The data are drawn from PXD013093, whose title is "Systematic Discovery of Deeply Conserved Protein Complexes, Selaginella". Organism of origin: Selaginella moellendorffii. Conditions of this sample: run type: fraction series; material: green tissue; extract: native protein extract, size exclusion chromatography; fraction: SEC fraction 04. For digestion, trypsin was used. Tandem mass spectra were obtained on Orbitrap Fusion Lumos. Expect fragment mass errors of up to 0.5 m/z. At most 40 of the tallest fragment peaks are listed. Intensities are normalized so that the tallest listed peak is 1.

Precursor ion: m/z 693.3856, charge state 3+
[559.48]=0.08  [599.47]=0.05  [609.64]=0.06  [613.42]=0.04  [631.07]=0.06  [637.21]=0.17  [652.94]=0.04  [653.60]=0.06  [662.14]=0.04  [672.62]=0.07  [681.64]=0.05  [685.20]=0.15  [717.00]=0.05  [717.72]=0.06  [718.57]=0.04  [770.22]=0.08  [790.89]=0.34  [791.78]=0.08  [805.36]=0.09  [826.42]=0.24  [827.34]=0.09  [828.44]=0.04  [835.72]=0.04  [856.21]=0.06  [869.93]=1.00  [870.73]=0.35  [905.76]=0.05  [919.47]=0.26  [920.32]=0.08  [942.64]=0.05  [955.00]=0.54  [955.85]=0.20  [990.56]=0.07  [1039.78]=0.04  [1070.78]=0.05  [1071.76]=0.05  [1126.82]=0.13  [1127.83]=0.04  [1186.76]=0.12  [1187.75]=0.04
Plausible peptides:
1. VAAVSAFQSETLRPLFVSR (near certain, 99%)
Modified residues: none
Elemental formula: C94H152N26O27
Theoretical neutral mass: 2077.1320 Da
Precursor mass error: +1.4 ppm
Measured neutral mass: 2077.135 Da
Order not fixed by the main ion series: V1-A2, T11-R19
Peak annotations: 869.93 = y15^2, 955.00 = y17^2, 790.89 = y13^2, 919.47 = y16^2, 826.42 = y14^2, 1186.76 = b12-H2O, 990.56 = b10, 609.64 = y10^2, 717.00 = y12^2, 652.94 = y11^2, 1187.75 = b12-H2O isotope